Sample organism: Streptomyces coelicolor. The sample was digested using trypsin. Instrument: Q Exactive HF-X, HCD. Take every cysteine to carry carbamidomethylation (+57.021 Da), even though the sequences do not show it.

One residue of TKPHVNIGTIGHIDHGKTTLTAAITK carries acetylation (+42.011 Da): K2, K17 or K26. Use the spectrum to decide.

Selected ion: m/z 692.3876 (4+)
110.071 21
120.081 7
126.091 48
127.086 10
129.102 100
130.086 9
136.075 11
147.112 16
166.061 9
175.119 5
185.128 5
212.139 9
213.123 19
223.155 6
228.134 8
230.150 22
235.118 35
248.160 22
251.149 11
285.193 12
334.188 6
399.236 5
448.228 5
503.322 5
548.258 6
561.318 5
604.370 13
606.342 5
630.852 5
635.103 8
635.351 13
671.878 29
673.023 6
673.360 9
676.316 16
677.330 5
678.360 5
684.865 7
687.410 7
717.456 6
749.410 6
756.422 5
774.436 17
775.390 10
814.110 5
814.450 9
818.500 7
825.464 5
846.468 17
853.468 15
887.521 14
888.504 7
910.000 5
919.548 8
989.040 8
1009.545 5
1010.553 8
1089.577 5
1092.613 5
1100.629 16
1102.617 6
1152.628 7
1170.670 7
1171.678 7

There is a fit between y1 at 147.112, y2 at 248.160 and y6 at 604.370 and K17, and none between y1 at 147.112, y2 at 248.160 and y6 at 604.370 and K26. For y24+++ at 846.468, y16++ at 853.468 and y19++ at 989.040, K17 gives a match and placement on K2 gives none. K17 carries the modification: TKPHVNIGTIGHIDHGK(ac)TTLTAAITK.

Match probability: 99%
Annotated peaks:
110.071 Imm-H
126.091 Imm-K(ac)-NH3
129.102 y1-H2O
130.086 y1-NH3
147.112 y1
212.139 b2-H2O
213.123 b2-NH3
230.150 b2
248.160 y2
334.188 int(PHV)
448.228 int(PHVN)
503.322 y5
561.318 int(PHVNI)
604.370 y6
635.103 y24++++
635.351 y24++++ M+1
717.456 y7
756.422 y14++
814.110 y23+++
814.450 y23+++ M+1
818.500 y8
846.468 y24+++
853.468 y16++
910.000 y17++
919.548 y9
989.040 y19++
1100.629 b11-H2O
1102.617 y21++